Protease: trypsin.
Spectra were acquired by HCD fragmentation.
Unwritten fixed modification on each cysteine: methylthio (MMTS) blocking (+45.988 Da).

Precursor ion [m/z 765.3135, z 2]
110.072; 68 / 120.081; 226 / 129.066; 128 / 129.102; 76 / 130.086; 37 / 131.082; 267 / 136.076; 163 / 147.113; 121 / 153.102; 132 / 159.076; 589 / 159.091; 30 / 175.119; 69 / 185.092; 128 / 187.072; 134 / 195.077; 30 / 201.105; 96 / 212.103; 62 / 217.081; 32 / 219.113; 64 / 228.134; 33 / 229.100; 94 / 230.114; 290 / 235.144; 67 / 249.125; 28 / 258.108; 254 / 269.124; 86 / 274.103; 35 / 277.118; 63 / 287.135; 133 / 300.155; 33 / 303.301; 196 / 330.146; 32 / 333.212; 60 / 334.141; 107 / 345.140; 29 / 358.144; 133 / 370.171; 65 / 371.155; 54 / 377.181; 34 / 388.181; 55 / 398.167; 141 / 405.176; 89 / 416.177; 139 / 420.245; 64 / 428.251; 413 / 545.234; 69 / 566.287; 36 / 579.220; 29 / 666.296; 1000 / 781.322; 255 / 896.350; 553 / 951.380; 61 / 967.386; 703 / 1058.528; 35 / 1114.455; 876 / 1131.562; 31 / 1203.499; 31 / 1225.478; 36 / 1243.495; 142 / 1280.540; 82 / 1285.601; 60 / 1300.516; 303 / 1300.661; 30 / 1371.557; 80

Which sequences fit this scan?
SAAGEFADDPCSSVK (secure)

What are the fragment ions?
666.30 y6+; 1114.46 y10+; 967.39 y9+; 159.08 b2+; 896.35 y8+; 1300.52 y12+; 230.11 b3+; 131.08 a2+; 781.32 y7+; 258.11 internal-AGE; 120.08 immonium F; 1243.50 y11+; 398.17 b5-H2O+; 416.18 b5+; 187.07 internal-GE; 287.14 b4+; 129.07 internal-AG; 147.11 y1+; 334.14 internal-GEF; 405.18 internal-AGEF; 269.12 b4-H2O+; 1371.56 y13+; 129.10 y1-H2O+; 545.23 b6-H2O+; 420.25 y4+; 219.11 internal-FA; 277.12 internal-EF; 212.10 b3-H2O+; 333.21 y3+; 388.18 a5+; 130.09 y1-NH3+; 1225.48 y11-H2O+; 249.13 internal-EF-CO

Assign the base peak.
m/z 666.296 is assigned as y6+, that is, the last 6 residues (PCSSVK), charge 1+.